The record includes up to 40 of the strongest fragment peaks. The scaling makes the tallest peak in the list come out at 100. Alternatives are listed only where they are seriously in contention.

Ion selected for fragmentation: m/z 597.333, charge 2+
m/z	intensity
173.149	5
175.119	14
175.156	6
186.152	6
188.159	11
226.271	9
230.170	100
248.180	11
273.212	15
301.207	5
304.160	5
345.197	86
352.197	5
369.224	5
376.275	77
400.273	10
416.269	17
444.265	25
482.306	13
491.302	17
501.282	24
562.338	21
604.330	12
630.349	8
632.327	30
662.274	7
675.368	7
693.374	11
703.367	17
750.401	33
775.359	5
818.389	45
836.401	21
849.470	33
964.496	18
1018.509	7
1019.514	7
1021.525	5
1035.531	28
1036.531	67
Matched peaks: {"y_1": 376.275, "y_2": 491.302, "y_3": 562.338, "y_4": 693.374, "y_5": 750.401, "y_6": 849.470, "b_1": 345.197, "b_2": 444.265, "b_3": 501.282, "b_4": 632.327, "b_5": 703.367, "b_6": 818.389, "y_4-H2O": 675.368, "a_2": 416.269, "a_4": 604.330, "cleaved tag": 230.170}
ID: (+229.16)-DVGMADK(+229.16)
P(correct): 0.99
Competing matches: none in contention
Monoisotopic mass: 1192.6528 Da | Explained intensity: 65% | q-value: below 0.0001 | Protein's organism: Homo sapiens | Measured neutral mass: 1192.651 Da | Order not fixed by the main ion series: none

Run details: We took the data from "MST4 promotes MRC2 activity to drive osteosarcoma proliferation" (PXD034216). Organism(s): Homo sapiens. Recorded for this sample: strain: SaOS-2; material: osteosarcoma cells; tmt mix: MST4 overexpression and empty vector control, three replicates each. Protease used: trypsin. Acquired on Orbitrap Fusion with HCD.